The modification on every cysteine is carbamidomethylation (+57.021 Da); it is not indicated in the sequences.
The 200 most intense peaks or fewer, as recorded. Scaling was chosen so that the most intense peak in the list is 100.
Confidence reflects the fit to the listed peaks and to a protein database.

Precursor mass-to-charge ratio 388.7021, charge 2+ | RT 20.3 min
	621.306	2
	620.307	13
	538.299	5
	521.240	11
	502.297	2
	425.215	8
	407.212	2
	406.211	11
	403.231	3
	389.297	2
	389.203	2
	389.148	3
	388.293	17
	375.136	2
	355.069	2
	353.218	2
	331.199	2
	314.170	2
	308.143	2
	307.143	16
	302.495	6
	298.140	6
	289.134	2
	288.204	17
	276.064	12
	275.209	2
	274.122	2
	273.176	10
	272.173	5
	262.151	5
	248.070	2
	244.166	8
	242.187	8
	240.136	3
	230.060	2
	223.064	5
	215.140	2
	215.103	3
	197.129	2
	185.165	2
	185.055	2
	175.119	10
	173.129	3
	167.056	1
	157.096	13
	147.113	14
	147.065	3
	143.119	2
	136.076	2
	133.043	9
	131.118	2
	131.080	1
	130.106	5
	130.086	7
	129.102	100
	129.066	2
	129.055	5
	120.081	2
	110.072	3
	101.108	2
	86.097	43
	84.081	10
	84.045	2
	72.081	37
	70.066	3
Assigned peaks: y1 (147.11); y2 (307.14); y3 (406.21); y4 (521.24); y5 (620.31); b2 (157.10); y1-NH3 (130.09); y2-H2O (289.13); a2 (129.10); VD internal (215.10); VVD internal (314.17); DVC internal (375.14); imm(V) (72.08); imm(K-NH3) (84.08); imm(K) (101.11); imm(C(cam)) (133.04); a2 iso1 (130.11); y2 iso1 (308.14); y3 iso1 (407.21); y5 iso1 (621.31)
Best candidate: GVVDVCK - 99%
Modified residues: only the fixed ones | Molecular formula: C32H57N9O11S | Calculated monoisotopic mass: 775.3898 Da | Backbone bonds with an ion: 5 of 6 | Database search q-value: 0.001 | Protein: Complement factor B (CFB, P00751) | Position in protein: 720-726 | Taxon: Homo sapiens | Peptide ends: one end was not made by the enzyme | Order taken from the database: G1-V2

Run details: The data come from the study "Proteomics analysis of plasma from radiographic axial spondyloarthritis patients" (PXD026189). The sample was prepared from Homo sapiens. Sample conditions: material: depleted plasma; treatment: adalimumab; clinical group: axial spondyloarthritis, non-responder. The proteins underwent trypsin digestion. The mass spectrometer used for acquisition was Q Exactive HF.